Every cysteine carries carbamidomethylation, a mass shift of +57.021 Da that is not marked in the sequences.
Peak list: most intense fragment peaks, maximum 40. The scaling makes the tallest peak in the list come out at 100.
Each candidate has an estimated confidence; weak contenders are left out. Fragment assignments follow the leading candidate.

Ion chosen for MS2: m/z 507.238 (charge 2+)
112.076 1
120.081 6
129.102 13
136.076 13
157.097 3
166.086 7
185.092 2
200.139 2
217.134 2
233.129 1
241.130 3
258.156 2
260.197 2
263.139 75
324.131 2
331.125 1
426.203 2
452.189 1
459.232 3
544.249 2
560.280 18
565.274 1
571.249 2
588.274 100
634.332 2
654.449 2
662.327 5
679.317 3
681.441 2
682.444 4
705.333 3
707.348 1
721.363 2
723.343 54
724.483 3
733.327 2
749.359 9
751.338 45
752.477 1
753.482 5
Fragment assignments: 166.086 = y1+; 263.139 = y2+; 426.203 = y3+; 258.156 = b2+; 459.232 = b5+; 588.274 = b6+; 751.338 = b7+; 241.130 = b2-NH3+; 571.249 = b6-NH3+; 733.327 = b7-H2O+; 560.280 = a6+; 723.343 = a7+; 331.125 = int. SGGE; 120.081 = immonium F; 136.076 = immonium Y
Putative peptide: TRSGGEYPF
Conf.: near certain
Other candidates: none found
Chemical formula: C45H64N12O15
Monoisotopic mass: 1012.4614 Da
Share of listed intensity explained: 82%
Backbone bonds with an ion: 5 of 8
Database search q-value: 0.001
Measured neutral mass: 1012.461 Da

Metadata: The sample under study is from Caenorhabditis elegans. Recorded for this sample: strain: syp-4::ha(ie29); gfp::cosa-1(meIs8); genotype: HA-tagged SYP-4, GFP-tagged COSA-1; material: meiotic nuclei from germline; time: young adult (48 hours after L1); medium: peptone-enriched nematode growth medium with E. coli OP50; treatment: bait: anti-HA antibody (SYP-4::HA); extract: anti-HA immunoprecipitation, in-gel digestion. Proteins were proteolysed with chymotrypsin.